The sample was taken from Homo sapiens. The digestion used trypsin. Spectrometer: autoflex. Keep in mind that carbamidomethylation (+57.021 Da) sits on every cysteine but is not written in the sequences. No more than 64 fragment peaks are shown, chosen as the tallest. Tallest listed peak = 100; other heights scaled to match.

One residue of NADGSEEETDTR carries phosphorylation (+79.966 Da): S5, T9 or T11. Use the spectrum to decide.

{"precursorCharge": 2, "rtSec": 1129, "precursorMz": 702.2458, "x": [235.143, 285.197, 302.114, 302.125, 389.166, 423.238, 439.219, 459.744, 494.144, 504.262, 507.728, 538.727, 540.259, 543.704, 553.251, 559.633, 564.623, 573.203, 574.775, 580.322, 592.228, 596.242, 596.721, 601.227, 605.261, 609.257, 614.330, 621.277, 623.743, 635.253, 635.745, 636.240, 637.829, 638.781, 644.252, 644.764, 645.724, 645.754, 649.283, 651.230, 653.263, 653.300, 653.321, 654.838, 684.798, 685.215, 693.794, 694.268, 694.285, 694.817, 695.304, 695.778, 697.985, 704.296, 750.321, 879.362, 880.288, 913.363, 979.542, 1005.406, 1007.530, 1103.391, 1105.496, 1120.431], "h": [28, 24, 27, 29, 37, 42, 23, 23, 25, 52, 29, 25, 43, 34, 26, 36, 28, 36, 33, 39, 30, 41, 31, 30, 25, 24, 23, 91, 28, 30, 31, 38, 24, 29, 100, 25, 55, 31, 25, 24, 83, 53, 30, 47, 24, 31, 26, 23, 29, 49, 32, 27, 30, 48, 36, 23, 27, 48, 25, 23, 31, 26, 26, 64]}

S5 is the site: NADGS(+79.97)EEETDTR. Take y5 at 621.277, y6 at 750.321 and y7 at 879.362: this evidence fits S5 and not T9. A modification at S5 accounts for y5 at 621.277, y6 at 750.321 and y7 at 879.362, whereas one at T11 does not.

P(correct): 0.99
Ions assigned: 621.277: y5; 653.263: precursor-H3PO4++; 1120.431: y10-H3PO4; 596.242: y11-H3PO4++; 750.321: y6; 1103.391: y9; 1005.406: y9-H3PO4; 879.362: y7